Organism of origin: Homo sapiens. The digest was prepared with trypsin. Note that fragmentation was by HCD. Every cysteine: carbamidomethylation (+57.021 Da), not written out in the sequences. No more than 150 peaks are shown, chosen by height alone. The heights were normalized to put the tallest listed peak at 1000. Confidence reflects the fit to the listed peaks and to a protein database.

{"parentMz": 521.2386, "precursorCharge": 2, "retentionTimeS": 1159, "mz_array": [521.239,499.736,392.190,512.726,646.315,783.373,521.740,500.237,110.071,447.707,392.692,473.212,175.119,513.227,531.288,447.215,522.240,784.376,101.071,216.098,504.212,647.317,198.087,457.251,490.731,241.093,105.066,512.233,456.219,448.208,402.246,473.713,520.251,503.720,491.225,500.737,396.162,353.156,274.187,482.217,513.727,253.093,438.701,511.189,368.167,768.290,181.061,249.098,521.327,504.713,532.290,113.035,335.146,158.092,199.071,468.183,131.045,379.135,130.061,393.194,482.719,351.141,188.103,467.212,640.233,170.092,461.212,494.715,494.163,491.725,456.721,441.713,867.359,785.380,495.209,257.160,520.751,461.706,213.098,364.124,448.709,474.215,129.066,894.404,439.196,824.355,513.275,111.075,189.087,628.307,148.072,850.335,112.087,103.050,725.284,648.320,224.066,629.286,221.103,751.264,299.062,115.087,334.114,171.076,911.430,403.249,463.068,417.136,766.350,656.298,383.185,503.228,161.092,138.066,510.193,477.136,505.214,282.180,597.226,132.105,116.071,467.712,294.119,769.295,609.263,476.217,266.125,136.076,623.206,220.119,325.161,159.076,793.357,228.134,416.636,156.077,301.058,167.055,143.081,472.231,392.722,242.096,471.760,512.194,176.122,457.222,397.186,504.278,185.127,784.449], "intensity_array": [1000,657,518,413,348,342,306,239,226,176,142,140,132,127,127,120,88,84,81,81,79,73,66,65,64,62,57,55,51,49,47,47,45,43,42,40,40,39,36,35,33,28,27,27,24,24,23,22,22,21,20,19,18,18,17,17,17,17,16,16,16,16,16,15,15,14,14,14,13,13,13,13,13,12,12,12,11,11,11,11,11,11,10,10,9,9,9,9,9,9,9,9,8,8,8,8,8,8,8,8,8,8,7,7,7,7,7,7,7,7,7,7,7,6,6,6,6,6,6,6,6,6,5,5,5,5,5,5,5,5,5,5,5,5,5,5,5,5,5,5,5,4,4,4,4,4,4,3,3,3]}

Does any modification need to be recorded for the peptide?
Affirmative: carbamylation on the N-terminus.

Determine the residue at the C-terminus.
Residue: arginine (R).

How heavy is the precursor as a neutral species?
1040.463 Da, where the mass equals 2 times (m/z − 1.00728).

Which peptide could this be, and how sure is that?
[+43.0058]-SQHDEQVR
Confidence: 99%

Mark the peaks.
| m/z | ion |
|---|---|
| 175.12 | y1 +R |
| 274.19 | y2 +V |
| 402.25 | y3 +Q |
| 531.29 | y4 +E |
| 646.32 | y5 +D |
| 783.37 | y6 +H |
| 392.19 | y6(2+) |
| 911.43 | y7 +Q |
| 456.22 | y7(2+) |
| 131.05 | b1 +[+43.0058]-S |
| 396.16 | b3 +QH |
| 511.19 | b4 +D |
| 640.23 | b5 +E |
| 768.29 | b6 +Q |
| 867.36 | b7 +V |
| 158.09 | y1-NH3 |
| 257.16 | y2-NH3 |
| 513.28 | y4-H2O |
| 628.31 | y5-H2O |
| 629.29 | y5-NH3 |
| 766.35 | y6-NH3 |
| 383.19 | y6-H2O(2+) |
| 894.40 | y7-NH3 |
| 447.22 | y7-H2O(2+) |
| 447.71 | y7-NH3(2+) |
| 241.09 | b2-H2O |
| 379.14 | b3-NH3 |
| 494.16 | b4-NH3 |
| 623.21 | b5-NH3 |
| 751.26 | b6-NH3 |
| 850.34 | b7-NH3 |
| 103.05 | a1 |
| 368.17 | a3 |
| 512.23 | prec-H2O(2+) |
| 512.73 | prec-NH3(2+) |
| 521.24 | prec(2+) |
| 228.13 | internal QV |
| 253.09 | internal HD |
| 266.13 | internal QH |
| 510.19 | internal QHDE |
| 101.07 | imm. Q |
| 110.07 | imm. H |
| 112.09 | imm. R-NH3 |
| 111.08 | imm. H M+1 |
| 176.12 | y1 M+1 |
| 242.10 | b2-H2O M+1 |
| 392.69 | y6(2+) M+1 |
| 393.19 | y6(2+) M+2 |
| 403.25 | y3 M+1 |
| 448.21 | y7-NH3(2+) M+1 |
| 448.71 | y7-NH3(2+) M+2 |
| 456.72 | y7(2+) M+1 |
| 457.22 | y7(2+) M+2 |
| 512.19 | b4 M+1 |
| 513.23 | prec-NH3(2+) M+1 |
| 513.73 | prec-NH3(2+) M+2 |
| 521.74 | prec(2+) M+1 |
| 522.24 | prec(2+) M+2 |
| 532.29 | y4 M+1 |
| 647.32 | y5 M+1 |
| 648.32 | y5 M+2 |
| 769.30 | b6 M+1 |
| 784.38 | y6 M+1 |
| 785.38 | y6 M+2 |